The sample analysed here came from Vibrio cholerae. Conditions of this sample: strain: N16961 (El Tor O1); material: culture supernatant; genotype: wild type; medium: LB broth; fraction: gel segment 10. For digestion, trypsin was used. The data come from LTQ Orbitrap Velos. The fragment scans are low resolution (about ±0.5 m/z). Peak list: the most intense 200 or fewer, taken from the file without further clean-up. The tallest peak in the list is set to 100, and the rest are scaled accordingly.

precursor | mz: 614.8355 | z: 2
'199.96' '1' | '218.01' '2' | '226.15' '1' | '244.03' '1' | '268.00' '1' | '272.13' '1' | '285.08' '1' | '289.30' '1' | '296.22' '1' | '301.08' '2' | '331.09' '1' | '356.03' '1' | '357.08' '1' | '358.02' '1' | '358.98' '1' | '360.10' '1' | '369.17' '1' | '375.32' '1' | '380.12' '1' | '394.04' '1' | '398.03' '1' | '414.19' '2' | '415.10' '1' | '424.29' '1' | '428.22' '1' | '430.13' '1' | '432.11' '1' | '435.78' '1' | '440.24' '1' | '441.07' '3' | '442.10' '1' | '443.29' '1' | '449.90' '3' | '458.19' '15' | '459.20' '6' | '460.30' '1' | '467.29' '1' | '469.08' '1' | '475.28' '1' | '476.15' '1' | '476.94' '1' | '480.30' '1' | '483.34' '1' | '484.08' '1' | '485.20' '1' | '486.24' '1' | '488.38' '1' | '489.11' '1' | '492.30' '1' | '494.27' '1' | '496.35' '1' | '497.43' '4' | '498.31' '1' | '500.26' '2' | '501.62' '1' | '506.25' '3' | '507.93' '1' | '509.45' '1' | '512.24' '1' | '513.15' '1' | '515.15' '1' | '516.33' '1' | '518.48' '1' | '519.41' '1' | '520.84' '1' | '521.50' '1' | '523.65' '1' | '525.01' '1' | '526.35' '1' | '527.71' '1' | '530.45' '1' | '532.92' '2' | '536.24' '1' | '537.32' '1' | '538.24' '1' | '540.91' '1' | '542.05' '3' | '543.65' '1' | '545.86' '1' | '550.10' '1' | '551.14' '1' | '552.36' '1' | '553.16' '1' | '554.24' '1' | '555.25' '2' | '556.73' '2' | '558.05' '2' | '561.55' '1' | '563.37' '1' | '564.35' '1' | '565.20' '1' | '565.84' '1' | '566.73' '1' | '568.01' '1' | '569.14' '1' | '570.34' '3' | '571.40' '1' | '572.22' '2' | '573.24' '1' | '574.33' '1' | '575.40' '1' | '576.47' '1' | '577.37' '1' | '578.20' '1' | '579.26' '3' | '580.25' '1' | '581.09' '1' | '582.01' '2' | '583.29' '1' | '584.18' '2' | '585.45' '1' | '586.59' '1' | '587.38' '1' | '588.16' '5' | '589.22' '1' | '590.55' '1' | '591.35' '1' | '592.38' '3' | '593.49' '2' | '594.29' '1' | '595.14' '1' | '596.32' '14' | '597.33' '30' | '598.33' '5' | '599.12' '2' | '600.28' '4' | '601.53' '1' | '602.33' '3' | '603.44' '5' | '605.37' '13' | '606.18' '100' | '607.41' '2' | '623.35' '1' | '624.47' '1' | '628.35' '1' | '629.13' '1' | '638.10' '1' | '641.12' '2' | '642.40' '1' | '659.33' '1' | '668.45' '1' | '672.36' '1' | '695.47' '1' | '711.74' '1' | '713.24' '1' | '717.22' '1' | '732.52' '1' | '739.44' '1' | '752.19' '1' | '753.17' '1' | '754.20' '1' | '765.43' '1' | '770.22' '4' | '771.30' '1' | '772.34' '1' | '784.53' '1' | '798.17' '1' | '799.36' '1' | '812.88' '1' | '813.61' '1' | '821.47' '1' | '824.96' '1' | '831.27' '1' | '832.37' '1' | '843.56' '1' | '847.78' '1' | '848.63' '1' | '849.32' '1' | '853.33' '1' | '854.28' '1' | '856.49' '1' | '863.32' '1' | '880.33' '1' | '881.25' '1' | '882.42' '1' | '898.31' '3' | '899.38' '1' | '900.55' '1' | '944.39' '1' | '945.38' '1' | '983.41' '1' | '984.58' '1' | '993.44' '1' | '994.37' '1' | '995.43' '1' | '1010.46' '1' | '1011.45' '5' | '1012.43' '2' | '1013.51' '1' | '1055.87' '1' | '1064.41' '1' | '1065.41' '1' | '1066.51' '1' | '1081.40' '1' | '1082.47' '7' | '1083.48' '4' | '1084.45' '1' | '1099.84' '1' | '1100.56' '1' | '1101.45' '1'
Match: QRLNEEQLAK
Confidence in the match: 99%
Other possibilities: -
Molecular formula: C51H89N17O18 | Calculated monoisotopic mass: 1227.6571 Da | Share of listed intensity explained: 36% | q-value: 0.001 | Source protein: Protein FlaG (flaG, P0C6D4) | Location: 74-83 | Precursor neutral mass: 1227.656 Da | Order not fixed by the main ion series: Q1-E5, A9-K10
Peak assignments: parent-H2O²⁺ = 606.18; y4 = 459.20; b8 = 1011.45; y5 = 588.16; b6 = 770.22; b8²⁺ = 506.25; y5-H2O = 570.34; b7 = 898.31; b5 = 641.12; b8 isotope = 1012.43; b7 isotope = 899.38; y5 isotope = 589.22; y5-H2O isotope = 571.40; b6 isotope = 771.30; y4 isotope = 460.30